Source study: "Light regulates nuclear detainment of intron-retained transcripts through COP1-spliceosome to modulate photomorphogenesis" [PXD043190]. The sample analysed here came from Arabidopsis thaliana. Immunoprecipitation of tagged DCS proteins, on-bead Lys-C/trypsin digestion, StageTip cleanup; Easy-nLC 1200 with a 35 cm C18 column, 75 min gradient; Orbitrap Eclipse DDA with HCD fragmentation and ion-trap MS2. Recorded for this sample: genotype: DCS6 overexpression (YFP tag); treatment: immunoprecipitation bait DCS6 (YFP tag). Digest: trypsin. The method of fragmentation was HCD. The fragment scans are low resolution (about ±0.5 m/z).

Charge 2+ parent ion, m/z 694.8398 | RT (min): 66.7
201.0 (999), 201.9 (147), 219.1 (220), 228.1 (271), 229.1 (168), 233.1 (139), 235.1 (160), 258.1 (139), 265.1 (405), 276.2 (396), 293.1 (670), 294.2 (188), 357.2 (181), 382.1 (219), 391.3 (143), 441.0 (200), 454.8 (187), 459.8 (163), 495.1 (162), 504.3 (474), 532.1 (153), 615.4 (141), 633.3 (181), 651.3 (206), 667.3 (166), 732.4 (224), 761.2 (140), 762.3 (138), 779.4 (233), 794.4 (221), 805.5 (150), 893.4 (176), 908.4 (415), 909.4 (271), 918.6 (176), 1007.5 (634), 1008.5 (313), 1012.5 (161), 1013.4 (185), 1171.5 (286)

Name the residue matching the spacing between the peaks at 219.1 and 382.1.
Delta = 163.0; match: tyrosine (Y) (residue mass 163.1).

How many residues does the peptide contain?
Residues: 11.

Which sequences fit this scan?
FKDIFQEVYEA [99%]

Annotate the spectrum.
1007.5 b8, 504.3 b4, 908.4 b7, 276.2 b2, 1008.5 b8 13C, 909.4 b7 13C, 779.4 b6, 219.1 y2, 382.1 y3, 651.3 b5, 454.8 b7++, 633.3 b5-H2O, 391.3 b3, 258.1 b2-H2O

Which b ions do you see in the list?
b2, b3, b4, b5, b6, b7 and b8.

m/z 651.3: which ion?
What appears at m/z 651.3 is b5, namely the first 5 residues (FKDIF), charge 1+.

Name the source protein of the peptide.
Cytosolic isocitrate dehydrogenase [NADP] (CICDH, Q9SRZ6), residues 223 to 233 (other genes whose proteins hold it: 8).